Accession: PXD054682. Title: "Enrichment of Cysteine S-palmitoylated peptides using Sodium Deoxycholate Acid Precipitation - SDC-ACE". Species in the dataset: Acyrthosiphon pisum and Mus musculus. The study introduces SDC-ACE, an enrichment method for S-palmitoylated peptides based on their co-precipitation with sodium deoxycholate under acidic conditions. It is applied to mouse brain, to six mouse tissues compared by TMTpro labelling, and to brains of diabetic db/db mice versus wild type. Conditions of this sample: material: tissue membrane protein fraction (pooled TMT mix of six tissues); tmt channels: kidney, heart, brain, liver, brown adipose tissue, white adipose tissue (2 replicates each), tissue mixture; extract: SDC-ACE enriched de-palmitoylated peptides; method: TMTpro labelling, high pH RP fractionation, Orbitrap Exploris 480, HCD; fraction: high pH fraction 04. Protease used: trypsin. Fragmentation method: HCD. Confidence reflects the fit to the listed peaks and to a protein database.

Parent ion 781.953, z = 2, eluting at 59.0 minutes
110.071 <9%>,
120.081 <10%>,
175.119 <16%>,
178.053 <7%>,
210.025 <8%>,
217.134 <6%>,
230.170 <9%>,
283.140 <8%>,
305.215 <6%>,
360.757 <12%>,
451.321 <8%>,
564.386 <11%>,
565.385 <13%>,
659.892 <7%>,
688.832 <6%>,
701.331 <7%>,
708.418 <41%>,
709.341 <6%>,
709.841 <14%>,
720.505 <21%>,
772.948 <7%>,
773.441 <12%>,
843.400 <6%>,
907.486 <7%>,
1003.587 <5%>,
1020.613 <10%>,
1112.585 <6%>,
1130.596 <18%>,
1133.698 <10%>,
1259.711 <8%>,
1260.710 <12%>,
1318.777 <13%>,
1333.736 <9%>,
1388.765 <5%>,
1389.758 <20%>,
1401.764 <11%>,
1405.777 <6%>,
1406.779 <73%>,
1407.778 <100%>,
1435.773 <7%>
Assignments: 451.321 = y(1)+ +K[TMTpro]; 720.505 = y(3)+ +LR; 1020.613 = y(6)+ +NAD; 1133.698 = y(7)+ +L; 1318.777 = y(9)+ +GQ; 659.892 = y(9)++; 708.418 = y(10)++ +P; 843.400 = b(8)+; 1112.585 = b(10)+ +LR; 1003.587 = y(6)-NH3+; 217.134 = a(2)+; 772.948 = parent-H2O++; 773.441 = parent-NH3++; 283.140 = PGQ internal; 120.081 = immonium F; 305.215 = tag ion
Top hit: FPGQLNADLRK[TMTpro]
Confidence in the match: 0.99
Other contenders: n/a
Theoretical neutral mass: 1561.8901 Da; Cleavages seen: 6 of 10; Order not shown by the fragments: G3-Q4, N6-D8, L9-R10